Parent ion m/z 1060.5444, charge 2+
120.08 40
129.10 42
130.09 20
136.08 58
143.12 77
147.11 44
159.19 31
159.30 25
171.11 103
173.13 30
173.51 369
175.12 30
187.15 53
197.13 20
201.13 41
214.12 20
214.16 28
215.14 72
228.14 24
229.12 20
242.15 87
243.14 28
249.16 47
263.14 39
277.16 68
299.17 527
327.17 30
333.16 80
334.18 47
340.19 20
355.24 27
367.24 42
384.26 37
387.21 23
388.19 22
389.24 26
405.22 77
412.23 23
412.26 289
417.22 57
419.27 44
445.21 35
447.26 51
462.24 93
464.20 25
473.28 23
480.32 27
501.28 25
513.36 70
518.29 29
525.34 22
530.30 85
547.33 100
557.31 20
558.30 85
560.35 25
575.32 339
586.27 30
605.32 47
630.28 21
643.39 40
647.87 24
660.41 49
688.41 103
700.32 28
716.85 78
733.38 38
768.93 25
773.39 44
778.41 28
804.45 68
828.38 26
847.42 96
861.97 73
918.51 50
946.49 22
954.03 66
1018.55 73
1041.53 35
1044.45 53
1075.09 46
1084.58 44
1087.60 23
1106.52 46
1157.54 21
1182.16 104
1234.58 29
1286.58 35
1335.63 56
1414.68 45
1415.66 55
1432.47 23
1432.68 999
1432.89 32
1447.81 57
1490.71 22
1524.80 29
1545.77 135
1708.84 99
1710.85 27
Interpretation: GIQIYIPTQC[Carbamidomethyl]VNQSELEK
Posterior probability: 0.99
Modifications: carbamidomethylation on C10; Chemical formula: C92H150N24O31S; Calculated mass: 2119.0620 Da; Precursor mass error: +5.8 ppm; Cleavages seen: 14 of 17; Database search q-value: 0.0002; Protein: Hydroxymethylglutaryl-CoA synthase (ERG13, P54839); Residues: 53-70; Species: Saccharomyces cerevisiae
Annotation: 1432.68 y12, 299.17 b3, 575.32 b5, 412.26 b4, 1545.77 y13, 688.41 b6, 171.11 b2, 547.33 a5, 1708.84 y14, 847.42 y7, 242.15 IQ internal, 558.30 b5-NH3, 716.85 y12++, 405.22 QIY internal, 143.12 a2, 215.14 EL-CO internal, 277.16 IY internal, 136.08 imm(Y), 1335.63 y11, 1415.66 y12-NH3, 660.41 a6, 249.16 IY-CO internal, 605.32 y5, 1106.52 y9, 1414.68 y12-H2O, 147.11 y1, 773.39 y13++, 129.10 y1-H2O, 733.38 y6, 384.26 a4, 586.27 PTQC[Carbamidomethyl]V internal, 327.17 PTQ internal, 1234.58 y10, 243.14 EL internal, 214.16 IQ-CO internal, 355.24 IQI internal, 389.24 y3, 946.49 y8, 557.31 b5-H2O, 130.09 y1-NH3, 214.12 VN internal

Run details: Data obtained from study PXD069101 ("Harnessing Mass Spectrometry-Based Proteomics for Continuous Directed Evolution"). Species of origin: Saccharomyces cerevisiae. Recorded for this sample: method: nano C18 LC, Orbitrap Fusion DDA, label-free. The protease here was trypsin. Fragmentation was carried out by HCD.